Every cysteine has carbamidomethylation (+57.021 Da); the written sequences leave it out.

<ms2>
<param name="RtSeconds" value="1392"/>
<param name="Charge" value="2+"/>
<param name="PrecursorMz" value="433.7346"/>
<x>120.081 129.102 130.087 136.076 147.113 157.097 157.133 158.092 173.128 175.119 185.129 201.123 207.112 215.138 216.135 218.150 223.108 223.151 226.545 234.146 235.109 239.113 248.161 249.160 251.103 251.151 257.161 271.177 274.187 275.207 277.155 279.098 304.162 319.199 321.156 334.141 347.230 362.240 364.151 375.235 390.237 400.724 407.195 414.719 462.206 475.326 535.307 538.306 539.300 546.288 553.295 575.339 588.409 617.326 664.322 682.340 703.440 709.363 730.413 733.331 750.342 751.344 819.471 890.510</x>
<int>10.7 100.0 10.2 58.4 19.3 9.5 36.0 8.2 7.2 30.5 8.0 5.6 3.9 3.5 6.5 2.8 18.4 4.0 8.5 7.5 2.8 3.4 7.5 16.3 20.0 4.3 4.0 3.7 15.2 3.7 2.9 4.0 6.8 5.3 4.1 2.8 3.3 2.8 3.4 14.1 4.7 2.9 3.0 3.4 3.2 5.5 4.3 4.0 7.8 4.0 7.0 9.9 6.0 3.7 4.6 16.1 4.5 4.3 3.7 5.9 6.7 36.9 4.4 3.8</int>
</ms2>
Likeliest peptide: ALEYAATK (99%)
Backbone bonds with an ion: 6 of 7 | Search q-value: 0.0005 | Taxon: Fervidobacterium pennivorans | Observed mass: 865.455 Da | Order not shown by the fragments: A1-L2
Peaks accounted for:
147.11	y1
248.16	y2
319.20	y3
390.24	y4
553.30	y5
277.16	y5++
682.34	y6
185.13	b2
129.10	y1-H2O
130.09	y1-NH3
664.32	y6-H2O
157.13	a2
364.15	int EYA
407.20	int YAAT
136.08	imm Y

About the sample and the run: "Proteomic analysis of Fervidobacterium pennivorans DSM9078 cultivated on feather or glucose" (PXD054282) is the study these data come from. The sample analysed here came from Fervidobacterium pennivorans DSM 9078. The peptides come from proteins digested with trypsin. The mass spectrometer was Orbitrap Exploris 480.